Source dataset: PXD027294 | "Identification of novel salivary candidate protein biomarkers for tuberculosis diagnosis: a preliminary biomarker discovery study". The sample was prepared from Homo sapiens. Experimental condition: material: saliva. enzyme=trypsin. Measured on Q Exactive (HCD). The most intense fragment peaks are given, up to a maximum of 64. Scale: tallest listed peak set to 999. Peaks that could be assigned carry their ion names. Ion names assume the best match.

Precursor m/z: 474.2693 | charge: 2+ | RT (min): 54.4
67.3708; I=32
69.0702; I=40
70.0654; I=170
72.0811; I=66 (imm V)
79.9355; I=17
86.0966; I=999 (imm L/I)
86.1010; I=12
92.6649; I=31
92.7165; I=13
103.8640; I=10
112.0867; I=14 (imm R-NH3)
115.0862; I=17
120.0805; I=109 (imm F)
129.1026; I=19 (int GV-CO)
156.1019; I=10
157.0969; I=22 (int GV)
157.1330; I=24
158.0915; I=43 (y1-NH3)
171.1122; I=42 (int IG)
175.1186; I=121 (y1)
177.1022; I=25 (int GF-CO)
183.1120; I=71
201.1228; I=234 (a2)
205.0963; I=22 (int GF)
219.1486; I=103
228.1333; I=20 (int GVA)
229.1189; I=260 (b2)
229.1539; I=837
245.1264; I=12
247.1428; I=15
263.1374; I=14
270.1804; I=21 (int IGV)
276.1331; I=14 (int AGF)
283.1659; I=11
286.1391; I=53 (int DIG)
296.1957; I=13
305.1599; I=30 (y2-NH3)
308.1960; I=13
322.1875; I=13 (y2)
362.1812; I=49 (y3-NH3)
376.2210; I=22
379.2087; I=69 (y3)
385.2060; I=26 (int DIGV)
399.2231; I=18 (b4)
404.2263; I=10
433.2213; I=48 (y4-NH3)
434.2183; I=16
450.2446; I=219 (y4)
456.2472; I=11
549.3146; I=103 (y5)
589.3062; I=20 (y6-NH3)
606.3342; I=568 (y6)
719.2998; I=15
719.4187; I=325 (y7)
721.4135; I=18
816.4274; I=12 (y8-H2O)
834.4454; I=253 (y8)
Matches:
1) IDIGVAGFR, 0.99
Precursor mass error: +0.5 ppm | Bonds covered: 8 of 8 | Peptide ends: one end was not made by the enzyme